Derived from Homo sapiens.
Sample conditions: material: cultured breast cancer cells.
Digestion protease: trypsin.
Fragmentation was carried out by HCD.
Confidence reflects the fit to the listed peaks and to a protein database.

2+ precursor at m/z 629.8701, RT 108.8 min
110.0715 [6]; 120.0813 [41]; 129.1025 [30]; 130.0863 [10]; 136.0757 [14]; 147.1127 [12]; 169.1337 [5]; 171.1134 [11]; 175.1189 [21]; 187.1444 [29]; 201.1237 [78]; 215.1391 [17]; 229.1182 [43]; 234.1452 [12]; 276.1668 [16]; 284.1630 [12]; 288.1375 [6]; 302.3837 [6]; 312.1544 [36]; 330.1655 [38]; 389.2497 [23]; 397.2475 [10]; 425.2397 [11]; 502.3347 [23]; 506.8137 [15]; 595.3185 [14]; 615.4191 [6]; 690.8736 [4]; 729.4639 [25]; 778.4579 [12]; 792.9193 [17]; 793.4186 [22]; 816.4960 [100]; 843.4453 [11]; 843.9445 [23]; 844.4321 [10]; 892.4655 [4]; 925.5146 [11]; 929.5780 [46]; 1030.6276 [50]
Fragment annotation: 175.1189 (y1), 276.1668 (y2), 389.2497 (y3), 502.3347 (y4), 615.4191 (y5), 729.4639 (y6), 816.4960 (y7), 929.5780 (y8), 1030.6276 (y9), 229.1182 (b2), 330.1655 (b3), 506.8137 (y9-18^2+), 312.1544 (b3-18), 425.2397 (b4-18), 201.1237 (a2), 187.1444 (int(LT-28)), 215.1391 (int(LT))
Best hit: DLTLSNLLLTR
Assignment confidence: secure
Competing matches: none
PTMs: none; Formula: C55H99N15O18; Calculated monoisotopic mass: 1257.7293 Da; Residues whose order the peaks leave open: D1-L2